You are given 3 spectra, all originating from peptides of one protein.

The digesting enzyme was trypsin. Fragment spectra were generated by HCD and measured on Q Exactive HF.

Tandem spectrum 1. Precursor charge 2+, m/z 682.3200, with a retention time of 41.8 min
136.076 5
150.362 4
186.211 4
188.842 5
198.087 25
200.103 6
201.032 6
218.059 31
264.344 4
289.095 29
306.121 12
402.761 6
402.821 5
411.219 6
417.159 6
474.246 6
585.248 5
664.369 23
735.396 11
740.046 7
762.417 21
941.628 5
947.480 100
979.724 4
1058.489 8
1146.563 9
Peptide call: GC[+57.0215]AQPDAPGVYTK [99%]
Peak annotations:
* 947.480 = y9
* 218.059 = b2
* 289.095 = b3
* 664.369 = y6
* 735.396 = y7
* 1146.563 = y11
* 200.103 = internal-AQ
* 474.246 = y9(2+)
* 411.219 = y3
* 417.159 = b4
* 136.076 = Y immonium

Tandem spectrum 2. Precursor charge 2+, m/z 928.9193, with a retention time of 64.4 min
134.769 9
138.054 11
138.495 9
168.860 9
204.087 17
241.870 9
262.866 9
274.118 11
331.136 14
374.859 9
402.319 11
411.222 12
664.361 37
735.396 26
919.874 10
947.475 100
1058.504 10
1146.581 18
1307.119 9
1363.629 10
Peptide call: SWGYGC[+57.0215]AQPDAPGVYTK [99%]
Peak annotations:
* 947.475 = y9
* 664.361 = y6
* 735.396 = y7
* 1146.581 = y11
* 331.136 = b3
* 411.222 = y3
* 274.118 = b2
* 1363.629 = y13
* 1058.504 = y10-NH3

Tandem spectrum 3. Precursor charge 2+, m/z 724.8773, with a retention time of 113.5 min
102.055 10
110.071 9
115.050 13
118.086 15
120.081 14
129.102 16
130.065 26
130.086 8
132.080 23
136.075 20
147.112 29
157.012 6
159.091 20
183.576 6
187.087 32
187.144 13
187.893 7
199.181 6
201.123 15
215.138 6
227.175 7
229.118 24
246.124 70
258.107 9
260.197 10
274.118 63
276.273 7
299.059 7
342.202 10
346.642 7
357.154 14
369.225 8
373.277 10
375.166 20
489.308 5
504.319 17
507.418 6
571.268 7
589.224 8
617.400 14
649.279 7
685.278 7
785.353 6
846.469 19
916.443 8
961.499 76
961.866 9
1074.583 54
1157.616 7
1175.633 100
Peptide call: SWTLDNDIMLIK [99%]
Peak annotations:
* 1175.633 = y10
* 961.499 = y8
* 246.124 = a2
* 274.118 = b2
* 1074.583 = y9
* 147.112 = y1
* 229.118 = internal-LD
* 159.091 = W immonium
* 375.166 = b3
* 846.469 = y7
* 504.319 = y4
* 129.102 = y1-H2O
* 201.123 = internal-LD-CO
* 357.154 = b3-H2O
* 617.400 = y5
* 187.144 = internal-TL-CO
* 260.197 = y2
* 373.277 = y3
* 130.086 = y1-NH3
* 1157.616 = y10-H2O
* 227.175 = internal-LI
* 215.138 = internal-TL
* 199.181 = internal-LI-CO

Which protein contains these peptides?
Anionic trypsin-2 (Prss2, P07146, Mus musculus).

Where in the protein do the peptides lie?
SWTLDNDIMLIK (101-112), SWGYGCAQPDAPGVYTK (215-231), GCAQPDAPGVYTK (219-231).

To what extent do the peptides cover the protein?
They cover 12% of the protein, 29 of its 246 residues.